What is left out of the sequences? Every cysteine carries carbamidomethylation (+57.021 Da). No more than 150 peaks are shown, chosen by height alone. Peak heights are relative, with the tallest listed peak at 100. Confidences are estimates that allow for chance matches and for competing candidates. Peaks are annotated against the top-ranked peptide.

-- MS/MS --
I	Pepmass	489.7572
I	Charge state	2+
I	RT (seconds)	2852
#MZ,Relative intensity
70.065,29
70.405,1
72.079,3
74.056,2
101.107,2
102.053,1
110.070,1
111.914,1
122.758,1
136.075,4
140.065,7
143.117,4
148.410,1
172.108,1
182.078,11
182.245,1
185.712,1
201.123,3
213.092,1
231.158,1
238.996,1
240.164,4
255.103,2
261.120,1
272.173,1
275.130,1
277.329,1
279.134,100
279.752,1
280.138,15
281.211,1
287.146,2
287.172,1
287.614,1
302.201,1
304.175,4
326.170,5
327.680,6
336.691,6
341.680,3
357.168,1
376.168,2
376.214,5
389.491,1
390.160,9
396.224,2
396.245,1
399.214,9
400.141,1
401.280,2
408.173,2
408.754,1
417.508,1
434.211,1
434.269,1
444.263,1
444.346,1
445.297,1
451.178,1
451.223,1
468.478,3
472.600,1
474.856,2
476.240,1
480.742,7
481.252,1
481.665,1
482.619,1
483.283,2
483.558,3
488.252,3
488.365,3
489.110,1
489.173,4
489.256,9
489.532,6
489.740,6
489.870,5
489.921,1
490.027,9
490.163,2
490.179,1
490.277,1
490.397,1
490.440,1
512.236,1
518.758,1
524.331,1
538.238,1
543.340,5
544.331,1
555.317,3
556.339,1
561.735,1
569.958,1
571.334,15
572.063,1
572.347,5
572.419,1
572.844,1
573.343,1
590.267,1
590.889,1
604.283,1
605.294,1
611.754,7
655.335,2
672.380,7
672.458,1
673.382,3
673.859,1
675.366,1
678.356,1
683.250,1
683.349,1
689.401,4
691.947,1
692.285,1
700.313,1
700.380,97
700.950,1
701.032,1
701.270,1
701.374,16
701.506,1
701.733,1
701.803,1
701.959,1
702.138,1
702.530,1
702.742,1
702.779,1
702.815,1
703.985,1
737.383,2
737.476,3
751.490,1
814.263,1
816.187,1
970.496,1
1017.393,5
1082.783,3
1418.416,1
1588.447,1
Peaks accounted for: y1 +Y = 182.08, y2 +P = 279.13, y3 +E = 408.17, y5 +PV = 604.28, b2 +FR = 304.18, b5 +APV = 571.33, b6 +E = 700.38, b7++ +P = 399.21, y2-H2O = 261.12, y3-H2O = 390.16, b2-NH3 = 287.15, b6-NH3 = 683.35, b6-H2O++ = 341.68, a5 = 543.34, a6 = 672.38, precursor-H2O++ = 480.74, int. PVE = 326.17, imm(P) = 70.07, imm(V) = 72.08, imm(Y) = 136.08, y2 iso1 = 280.14, a6 iso1 = 673.38
First choice: FRAPVEPY
Reliability: 95%
PTMs: none
Molecular formula: C47H67N11O12
Calculated monoisotopic mass: 977.4971 Da
Intensity explained: 61%
Bond coverage: 5 of 7
Neutral mass: 977.500 Da

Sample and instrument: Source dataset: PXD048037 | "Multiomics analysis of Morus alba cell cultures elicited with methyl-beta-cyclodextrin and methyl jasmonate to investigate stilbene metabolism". Organism(s): Morus alba. Sample details: material: suspension culture cells; extract: total protein, phenol extraction, tryptic digest. The protease here was trypsin. The mass spectrometer used was 6550 iFunnel Q-TOF LC/MS, with CID as the fragmentation method.